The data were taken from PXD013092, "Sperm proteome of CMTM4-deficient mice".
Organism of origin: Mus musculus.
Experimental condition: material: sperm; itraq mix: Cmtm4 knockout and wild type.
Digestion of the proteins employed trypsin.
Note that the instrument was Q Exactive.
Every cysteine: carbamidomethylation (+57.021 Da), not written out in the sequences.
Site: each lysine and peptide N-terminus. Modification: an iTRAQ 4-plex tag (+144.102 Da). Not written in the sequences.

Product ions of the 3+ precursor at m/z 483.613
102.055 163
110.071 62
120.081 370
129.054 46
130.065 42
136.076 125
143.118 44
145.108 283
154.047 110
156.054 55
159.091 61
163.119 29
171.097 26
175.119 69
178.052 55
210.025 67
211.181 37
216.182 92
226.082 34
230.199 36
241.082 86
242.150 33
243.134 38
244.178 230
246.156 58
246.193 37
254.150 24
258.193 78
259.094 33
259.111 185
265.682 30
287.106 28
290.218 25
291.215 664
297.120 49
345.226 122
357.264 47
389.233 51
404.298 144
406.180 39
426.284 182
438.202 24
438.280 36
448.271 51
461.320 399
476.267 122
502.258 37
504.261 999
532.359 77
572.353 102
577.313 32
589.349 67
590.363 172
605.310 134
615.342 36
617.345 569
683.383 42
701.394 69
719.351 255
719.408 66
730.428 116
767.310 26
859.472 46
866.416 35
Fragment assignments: 291.215: y1 +K | 404.298: y2 +L | 461.320: y3 +G | 590.363: y4 +E | 719.408: y5 +E | 258.193: b1 +L | 389.233: b2 +M | 504.261: b3 +D | 617.345: b4 +L | 730.428: b5 +L | 859.472: b6 +E | 572.353: y4-H2O | 701.394: y5-H2O | 230.199: a1 | 476.267: a3 | 589.349: a4 | 241.082: internal EE-H2O | 243.134: internal LE | 259.094: internal EE | 102.055: immonium E | 145.108: tag ion
Proposed sequence: LMDLLEEGLK
Conf.: very strong, 99%
Molecular formula: C59[13C]6H113N13[15N]2O19S
Explained intensity: 57%
Organism: Mus musculus
Neutral mass: 1447.817 Da
Order taken from the database: none